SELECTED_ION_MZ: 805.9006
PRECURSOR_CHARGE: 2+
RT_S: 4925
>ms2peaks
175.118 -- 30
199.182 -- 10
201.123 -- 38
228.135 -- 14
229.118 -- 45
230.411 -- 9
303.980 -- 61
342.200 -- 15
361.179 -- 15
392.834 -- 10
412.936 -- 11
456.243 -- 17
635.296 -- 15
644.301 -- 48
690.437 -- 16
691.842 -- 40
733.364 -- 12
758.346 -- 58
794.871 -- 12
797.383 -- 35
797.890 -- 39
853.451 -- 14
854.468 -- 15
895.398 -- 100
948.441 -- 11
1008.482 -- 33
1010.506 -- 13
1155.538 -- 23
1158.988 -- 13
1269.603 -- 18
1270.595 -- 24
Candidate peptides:
  DILNFLHNGPEGER - 99%
Precursor mass error: +1.1 ppm
Bond coverage: 9 of 13
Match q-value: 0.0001
Species: Danio rerio
Neutral mass: 1609.787 Da
Order not fixed by the main ion series: D1-I2, G9-E11, G12-E13
Explained peaks:
  175.118 y1+
  201.123 a2+
  228.135 LN internal
  229.118 b2+
  342.200 b3+
  361.179 y3+
  456.243 b4+
  635.296 y11++
  644.301 y6+
  691.842 y12++
  758.346 y7+
  797.383 precursor-NH3++
  797.890 precursor-NH3++ isotope
  853.451 b7+
  895.398 y8+
  1008.482 y9+
  1155.538 y10+
  1269.603 y11+

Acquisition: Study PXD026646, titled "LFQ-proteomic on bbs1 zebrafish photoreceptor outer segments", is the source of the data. Taxon: Danio rerio. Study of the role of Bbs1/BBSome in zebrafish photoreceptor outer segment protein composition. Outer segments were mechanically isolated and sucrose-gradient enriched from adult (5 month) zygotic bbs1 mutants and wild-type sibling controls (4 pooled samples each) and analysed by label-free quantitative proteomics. Sample details: material: photoreceptor outer segments (retina); genotype: bbs1 knockout; time: adult, 5 months; extract: sucrose gradient enriched outer segments. enzyme=trypsin. The peptide ions were fragmented by HCD; the mass spectrometer was Q Exactive HF.